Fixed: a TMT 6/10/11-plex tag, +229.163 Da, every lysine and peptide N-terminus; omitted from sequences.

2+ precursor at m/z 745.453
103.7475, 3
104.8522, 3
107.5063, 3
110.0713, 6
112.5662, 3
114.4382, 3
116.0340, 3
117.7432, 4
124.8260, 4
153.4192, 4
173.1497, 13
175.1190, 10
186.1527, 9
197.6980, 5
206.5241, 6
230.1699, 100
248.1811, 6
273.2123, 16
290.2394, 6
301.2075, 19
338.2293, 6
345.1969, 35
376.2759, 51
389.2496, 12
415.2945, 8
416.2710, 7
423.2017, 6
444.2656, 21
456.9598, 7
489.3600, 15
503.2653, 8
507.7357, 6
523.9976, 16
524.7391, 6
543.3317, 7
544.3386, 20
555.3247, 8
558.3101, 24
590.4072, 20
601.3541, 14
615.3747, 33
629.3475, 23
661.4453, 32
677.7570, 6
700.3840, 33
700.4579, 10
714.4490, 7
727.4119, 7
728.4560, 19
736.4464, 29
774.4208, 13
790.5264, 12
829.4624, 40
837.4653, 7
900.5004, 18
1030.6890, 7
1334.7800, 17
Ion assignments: [(376.2759, "y1"), (489.3600, "y2"), (590.4072, "y3"), (661.4453, "y4"), (345.1969, "b1"), (444.2656, "b2"), (558.3101, "b3"), (629.3475, "b4"), (829.4624, "b6"), (900.5004, "b7"), (416.2710, "a2"), (601.3541, "a4"), (736.4464, "parent-18(2+)"), (230.1699, "cleaved tag")]
Top hit: DVNASIATIK (prob. 0.99)
Modifications: only the fixed ones | Monoisotopic mass: 1488.8917 Da | Matched intensity: 51% | Backbone bonds with an ion: 8 of 9

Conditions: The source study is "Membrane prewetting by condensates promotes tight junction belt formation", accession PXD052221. Sample: Canis lupus familiaris. Experimental condition: strain: MDCK-II. The digest was prepared with trypsin. Measurements were performed with Orbitrap Fusion Lumos as the instrument.